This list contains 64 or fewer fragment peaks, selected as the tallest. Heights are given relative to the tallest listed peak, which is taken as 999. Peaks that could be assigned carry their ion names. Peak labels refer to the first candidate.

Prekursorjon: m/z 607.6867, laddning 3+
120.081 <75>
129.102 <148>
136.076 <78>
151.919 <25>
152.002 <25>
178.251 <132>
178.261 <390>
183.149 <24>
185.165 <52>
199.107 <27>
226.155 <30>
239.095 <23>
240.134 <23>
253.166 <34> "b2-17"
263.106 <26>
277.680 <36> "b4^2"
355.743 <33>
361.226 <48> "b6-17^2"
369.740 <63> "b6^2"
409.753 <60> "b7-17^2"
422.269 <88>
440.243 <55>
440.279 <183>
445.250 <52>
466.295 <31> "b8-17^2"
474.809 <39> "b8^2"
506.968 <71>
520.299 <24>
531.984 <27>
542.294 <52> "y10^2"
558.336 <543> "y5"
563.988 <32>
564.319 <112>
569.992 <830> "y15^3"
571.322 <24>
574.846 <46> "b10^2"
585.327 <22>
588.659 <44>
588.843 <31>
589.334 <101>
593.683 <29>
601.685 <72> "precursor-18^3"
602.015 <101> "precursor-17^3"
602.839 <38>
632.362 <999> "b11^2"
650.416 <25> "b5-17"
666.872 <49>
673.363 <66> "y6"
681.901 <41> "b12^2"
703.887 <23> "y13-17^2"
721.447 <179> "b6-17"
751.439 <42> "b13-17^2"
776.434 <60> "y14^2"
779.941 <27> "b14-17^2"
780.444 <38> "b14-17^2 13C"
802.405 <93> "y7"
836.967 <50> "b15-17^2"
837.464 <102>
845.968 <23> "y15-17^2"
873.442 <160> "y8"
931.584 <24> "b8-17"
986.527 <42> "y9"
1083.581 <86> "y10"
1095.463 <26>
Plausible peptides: {"LRQRLAPLAEDVRGNL": "almost certain"}
Modified residues: none
Molecular formula: C78H137N27O23
Measured neutral mass: 1820.038 Da
Residues whose order the peaks leave open: Q3-R4, L5-A6, R13-L16

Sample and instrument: Origin (species): Homo sapiens. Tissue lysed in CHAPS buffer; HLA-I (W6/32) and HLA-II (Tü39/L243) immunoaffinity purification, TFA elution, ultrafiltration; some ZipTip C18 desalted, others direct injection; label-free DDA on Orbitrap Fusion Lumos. Take into account that no protease digestion was applied to these peptides. Fragmentation was carried out by HCD, with Orbitrap Fusion Lumos as the instrument.